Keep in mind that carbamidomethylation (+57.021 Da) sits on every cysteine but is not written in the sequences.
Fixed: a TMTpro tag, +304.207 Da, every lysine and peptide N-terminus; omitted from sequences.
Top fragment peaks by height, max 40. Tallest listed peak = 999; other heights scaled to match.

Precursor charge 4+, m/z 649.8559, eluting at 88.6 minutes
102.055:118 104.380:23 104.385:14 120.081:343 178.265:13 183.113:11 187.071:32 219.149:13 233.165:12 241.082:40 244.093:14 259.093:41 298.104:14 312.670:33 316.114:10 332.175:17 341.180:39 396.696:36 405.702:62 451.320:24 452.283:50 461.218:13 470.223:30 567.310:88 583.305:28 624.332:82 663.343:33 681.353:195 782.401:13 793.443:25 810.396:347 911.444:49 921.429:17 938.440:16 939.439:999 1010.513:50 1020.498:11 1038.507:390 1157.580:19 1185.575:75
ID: DYPLPDVAHVTM(+15.99)LSASQK (0.60); something else (0.40)
Fragment annotation: y1 = 451.320, b2 = 583.305, b4 = 793.443

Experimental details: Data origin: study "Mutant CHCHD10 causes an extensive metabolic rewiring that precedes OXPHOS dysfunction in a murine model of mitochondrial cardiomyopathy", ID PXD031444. Sampled organism(s): Mus musculus. Conditions of this sample: material: heart. Digest: trypsin. The measurements used Orbitrap Fusion Lumos as the mass spectrometer and HCD for fragmentation.